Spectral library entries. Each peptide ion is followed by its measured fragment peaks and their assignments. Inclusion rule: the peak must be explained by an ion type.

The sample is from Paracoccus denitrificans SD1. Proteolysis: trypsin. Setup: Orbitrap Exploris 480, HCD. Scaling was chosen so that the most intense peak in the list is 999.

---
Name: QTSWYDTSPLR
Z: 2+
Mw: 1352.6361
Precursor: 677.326
mz: [101.071, 136.076, 159.092, 175.119, 202.118, 212.103, 213.087, 230.113, 299.135, 368.228, 385.255, 472.287, 486.196, 573.335, 668.319, 670.353, 688.362, 763.309, 851.423, 1037.506, 1124.537, 1225.577]
h: [109, 239, 479, 310, 105, 333, 88, 307, 102, 74, 192, 162, 122, 519, 669, 69, 635, 64, 999, 236, 543, 66]
ann: ["a1", "Imm-Y", "Imm-W", "y1", "a2", "b2-H2O", "b2-NH3", "b2", "b3-H2O", "y3-NH3", "y3", "y4", "b4-NH3", "y5", "p-H2O^2", "y6-H2O", "y6", "b6-H2O", "y7", "y8", "y9", "y10"]
Certainty: secure

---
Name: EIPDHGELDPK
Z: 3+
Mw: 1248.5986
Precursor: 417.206
mz: [88.040, 101.108, 102.056, 110.072, 129.102, 130.087, 147.113, 213.087, 215.139, 225.123, 226.155, 227.139, 243.134, 244.165, 253.093, 325.152, 336.498, 350.147, 398.203, 407.166, 504.243, 536.209, 631.284, 649.290, 658.340, 795.402]
h: [11, 33, 27, 81, 131, 19, 140, 10, 443, 42, 122, 16, 33, 999, 19, 39, 10, 47, 20, 20, 47, 99, 11, 53, 28, 21]
ann: ["Imm-D", "Imm-K", "a1", "Imm-H", "y1-H2O", "y1-NH3", "y1", "internal-PD", "a2", "b2-H2O", "y2-H2O", "y2-NH3", "b2", "y2", "internal-DH", "b6^2", "y9^3", "internal-PDH", "y7^2", "internal-PDHG", "y9^2", "internal-PDHGE", "b6-H2O", "b6", "y6", "y7"]
Certainty: secure

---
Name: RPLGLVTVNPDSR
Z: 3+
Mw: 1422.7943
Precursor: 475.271
mz: [158.092, 173.129, 175.119, 183.113, 185.092, 201.123, 213.087, 214.118, 237.619, 262.151, 294.641, 360.152, 360.232, 369.237, 377.179, 423.238, 457.206, 509.357, 537.351, 571.246, 588.274, 608.424, 636.420, 687.339, 709.473, 719.456, 737.468, 788.389, 808.539, 836.539]
h: [57, 246, 239, 84, 74, 161, 143, 114, 272, 999, 68, 47, 246, 220, 98, 124, 69, 164, 692, 107, 806, 185, 476, 226, 86, 434, 655, 258, 106, 121]
ann: ["y1-NH3", "internal-VT-CO", "y1", "internal-VT-H2O", "internal-PD-CO", "internal-VT", "internal-PD", "internal-VN", "y4^2", "y2", "y5^2", "y3-NH3", "b7-H2O^2", "b7^2", "y3", "y12^3", "y4-NH3", "a5", "b5", "y5-NH3", "y5", "a6", "b6", "y6", "a7", "b7-H2O", "b7", "y7", "a8", "b8"]
Certainty: secure

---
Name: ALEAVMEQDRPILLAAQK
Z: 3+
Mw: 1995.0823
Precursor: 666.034
mz: [143.118, 147.113, 157.134, 171.113, 173.092, 183.076, 185.128, 199.181, 200.103, 201.087, 227.175, 257.160, 258.144, 261.091, 275.171, 282.144, 300.156, 314.171, 346.208, 385.207, 417.245, 456.278, 484.276, 505.333, 530.330, 562.844, 626.872, 643.415, 682.390, 682.882, 691.393, 748.402, 756.917, 797.936, 806.448, 833.452, 841.966, 853.559, 897.484, 906.489, 1009.655, 1381.783, 1466.769]
h: [27, 109, 999, 26, 45, 37, 633, 78, 33, 128, 57, 77, 133, 30, 108, 31, 62, 259, 145, 158, 130, 36, 37, 49, 62, 49, 117, 51, 31, 36, 214, 56, 525, 28, 386, 43, 556, 47, 113, 718, 42, 26, 53]
ann: ["internal-AV-CO", "y1", "a2", "internal-AV", "internal-EA-CO", "internal-EA-H2O", "b2", "internal-IL-CO", "internal-AQ", "internal-EA", "internal-IL", "y2-H2O", "y2-NH3", "internal-ME", "y2", "internal-EAV-H2O", "internal-EAV", "b3", "y3", "b4", "y4", "a5", "b5", "y9^2", "y5", "y10^2", "y11^2", "y6", "y12-H2O^2", "y12-NH3^2", "y12^2", "y13-NH3^2", "y13^2", "y14-NH3^2", "y14^2", "y15-NH3^2", "y15^2", "y8", "y16-H2O^2", "y16^2", "y9", "y12", "b13"]
Certainty: secure